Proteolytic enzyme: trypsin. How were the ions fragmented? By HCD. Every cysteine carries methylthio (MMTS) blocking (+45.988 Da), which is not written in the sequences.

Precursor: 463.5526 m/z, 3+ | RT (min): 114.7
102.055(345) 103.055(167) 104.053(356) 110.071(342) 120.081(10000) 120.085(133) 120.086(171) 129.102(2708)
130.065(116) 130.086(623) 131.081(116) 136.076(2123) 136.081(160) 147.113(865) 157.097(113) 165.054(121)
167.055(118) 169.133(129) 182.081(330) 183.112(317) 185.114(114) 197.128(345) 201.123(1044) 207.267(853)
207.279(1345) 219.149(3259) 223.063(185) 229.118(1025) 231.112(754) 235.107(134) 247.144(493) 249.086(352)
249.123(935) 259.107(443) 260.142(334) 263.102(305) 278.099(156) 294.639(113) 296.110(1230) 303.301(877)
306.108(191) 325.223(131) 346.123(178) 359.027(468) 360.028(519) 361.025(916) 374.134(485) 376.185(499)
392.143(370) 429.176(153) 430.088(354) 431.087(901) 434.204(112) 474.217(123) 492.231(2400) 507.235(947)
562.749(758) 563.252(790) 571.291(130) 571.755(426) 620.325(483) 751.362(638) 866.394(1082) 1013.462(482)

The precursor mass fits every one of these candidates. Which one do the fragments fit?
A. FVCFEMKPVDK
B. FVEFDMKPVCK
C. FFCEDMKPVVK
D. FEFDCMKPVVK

Option B: FVEFDMKPVCK. The counts of b and y ions that match are 3 for A, 11 for B, 1 for C and 1 for D.

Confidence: 99%
Assigned peaks: imm E 102.055, imm M 104.053, imm F 120.081, y1-H2O 129.102, y1-NH3 130.086, y1 147.113, int(PV-CO) 169.133, int(PV) 197.128, int(VE-CO) 201.123, a2 219.149, int(VE) 229.118, int(FD-CO) 235.107, b2 247.144, int(MK) 260.142, int(FD) 263.102, y2-H2O 278.099, y2 296.110, int(KPV) 325.223, int(PVC) 346.123, int(EFD-H2O) 374.134, b3 376.185, int(EFD) 392.143, y4-H2O 474.217, y4 492.231, y8²⁺ 507.235, y9-H2O²⁺ 562.749, y9-H2O²⁺+i 563.252, y9²⁺ 571.755, y5 620.325, y6 751.362, y7 866.394, y8 1013.462